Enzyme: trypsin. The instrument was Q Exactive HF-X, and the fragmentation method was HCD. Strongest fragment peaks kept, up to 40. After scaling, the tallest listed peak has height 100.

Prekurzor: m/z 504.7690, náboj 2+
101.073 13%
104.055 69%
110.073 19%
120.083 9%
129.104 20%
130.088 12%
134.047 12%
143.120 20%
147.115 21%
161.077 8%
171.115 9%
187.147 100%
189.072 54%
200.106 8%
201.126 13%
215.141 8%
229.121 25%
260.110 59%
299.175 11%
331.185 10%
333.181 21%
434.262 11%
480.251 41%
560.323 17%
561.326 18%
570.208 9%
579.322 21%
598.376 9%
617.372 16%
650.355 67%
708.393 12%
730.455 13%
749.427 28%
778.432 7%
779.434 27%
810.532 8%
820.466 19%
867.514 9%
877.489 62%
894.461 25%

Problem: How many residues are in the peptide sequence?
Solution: Number of residues: 10.

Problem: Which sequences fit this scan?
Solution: MGAVAVFGEK (99%)

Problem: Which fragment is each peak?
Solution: 147.115 = y1, 333.181 = y3, 480.251 = y4, 579.322 = y5, 650.355 = y6, 749.427 = y7, 820.466 = y8, 877.489 = y9, 189.072 = b2, 260.110 = b3, 129.104 = y1-H2O, 130.088 = y1-NH3, 161.077 = a2, 143.120 = int(AV-CO), 171.115 = int(AV), 299.175 = int(GAVA), 104.055 = immonium M, 120.083 = immonium F